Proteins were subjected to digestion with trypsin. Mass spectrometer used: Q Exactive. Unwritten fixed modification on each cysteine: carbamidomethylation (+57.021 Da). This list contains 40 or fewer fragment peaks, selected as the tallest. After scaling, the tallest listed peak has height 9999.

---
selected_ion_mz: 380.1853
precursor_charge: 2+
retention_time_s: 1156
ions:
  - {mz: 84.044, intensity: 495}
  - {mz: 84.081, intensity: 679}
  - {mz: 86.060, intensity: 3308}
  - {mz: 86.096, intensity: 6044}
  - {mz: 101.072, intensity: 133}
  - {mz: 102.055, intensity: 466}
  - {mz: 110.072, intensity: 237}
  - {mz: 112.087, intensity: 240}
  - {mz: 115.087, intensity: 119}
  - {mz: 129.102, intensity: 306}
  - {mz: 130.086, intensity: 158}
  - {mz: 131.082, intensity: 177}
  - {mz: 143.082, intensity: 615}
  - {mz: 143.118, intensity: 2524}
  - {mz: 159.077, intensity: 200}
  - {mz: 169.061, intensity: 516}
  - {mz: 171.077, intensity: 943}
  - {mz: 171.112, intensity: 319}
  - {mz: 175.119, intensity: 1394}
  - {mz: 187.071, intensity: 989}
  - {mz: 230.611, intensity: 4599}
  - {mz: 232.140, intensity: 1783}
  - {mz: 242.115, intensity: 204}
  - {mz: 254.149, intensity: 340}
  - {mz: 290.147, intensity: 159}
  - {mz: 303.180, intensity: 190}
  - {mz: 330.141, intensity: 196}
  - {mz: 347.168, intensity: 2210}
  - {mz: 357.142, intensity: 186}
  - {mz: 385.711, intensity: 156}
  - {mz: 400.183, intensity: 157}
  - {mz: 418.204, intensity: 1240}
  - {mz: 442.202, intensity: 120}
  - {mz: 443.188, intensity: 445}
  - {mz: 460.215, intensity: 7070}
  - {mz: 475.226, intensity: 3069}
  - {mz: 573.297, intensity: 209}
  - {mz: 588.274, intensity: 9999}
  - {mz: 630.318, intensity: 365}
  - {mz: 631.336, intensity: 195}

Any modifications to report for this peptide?
Yes. Modification entry: oxidation on P4.

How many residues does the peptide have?
It contains 7 residues.

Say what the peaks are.
immonium E-H2O 84.044 | immonium L/I 86.096 | a1 102.055 | immonium R-NH3 112.087 | int(P[Oxidation]G-CO) 143.082 | int(GL-CO) 143.118 | a2 159.077 | b2-H2O 169.061 | int(P[Oxidation]G) 171.077 | int(GL) 171.112 | y1 175.119 | b2 187.071 | y4++ 230.611 | y2 290.147 | y3-NH3 330.141 | y3 347.168 | y4-H2O 442.202 | y4-NH3 443.188 | y4 460.215 | y5 573.297 | y6 630.318

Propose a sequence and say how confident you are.
1) EGLP[Oxidation]GDR (90%)

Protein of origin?
Collagen alpha-2(IV) chain (COL4A2, P08572), residues 862 to 868.

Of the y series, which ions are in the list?
y1, y2, y3, y4, y5 and y6.

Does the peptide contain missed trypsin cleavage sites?
Count: 0.

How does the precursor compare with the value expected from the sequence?
Referenced to the computed m/z of 380.1852, the error is +0.2 ppm.